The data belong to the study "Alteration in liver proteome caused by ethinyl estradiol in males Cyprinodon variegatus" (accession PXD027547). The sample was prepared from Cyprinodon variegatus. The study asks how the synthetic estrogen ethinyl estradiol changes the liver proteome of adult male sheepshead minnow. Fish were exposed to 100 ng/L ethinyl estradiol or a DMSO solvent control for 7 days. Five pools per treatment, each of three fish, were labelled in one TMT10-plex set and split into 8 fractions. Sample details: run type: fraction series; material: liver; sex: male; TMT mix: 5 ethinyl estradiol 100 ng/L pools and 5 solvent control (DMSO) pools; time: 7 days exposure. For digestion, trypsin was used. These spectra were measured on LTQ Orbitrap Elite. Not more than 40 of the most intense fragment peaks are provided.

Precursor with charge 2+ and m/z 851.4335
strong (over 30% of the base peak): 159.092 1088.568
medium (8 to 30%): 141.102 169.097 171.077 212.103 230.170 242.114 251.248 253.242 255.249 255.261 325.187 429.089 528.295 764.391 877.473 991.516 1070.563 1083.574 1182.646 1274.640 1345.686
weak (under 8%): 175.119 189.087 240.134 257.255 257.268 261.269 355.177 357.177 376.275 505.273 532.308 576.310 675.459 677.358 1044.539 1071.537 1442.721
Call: TSAPAWPNLSTASVSGR
Probability correct: 0.99
PTMs: none
Chemical formula: C73H116N22O25
Precursor error: +2.5 ppm
Intensity explained: 67%
Source protein: Triokinase/FMN cyclase (A0A3Q2CTX9)
Species: Cyprinodon variegatus
Precursor neutral mass: 1700.852 Da
Order taken from the database: T1-S2, A3-P4, S13-G16
Identified fragments:
* 141.102 = int. AP-CO
* 159.092 = imm W
* 169.097 = int. AP
* 171.077 = b2-H2O+
* 175.119 = y1+
* 189.087 = b2+
* 212.103 = int. PN
* 240.134 = int. APA
* 242.114 = b3-H2O+
* 325.187 = int. PNL
* 355.177 = int. PAW
* 357.177 = b4+
* 505.273 = y5+
* 576.310 = y6+
* 677.358 = y7+
* 764.391 = y8+
* 877.473 = y9+
* 991.516 = y10+
* 1070.563 = y11-H2O+
* 1071.537 = y11-NH3+
* 1088.568 = y11+
* 1274.640 = y12+
* 1345.686 = y13+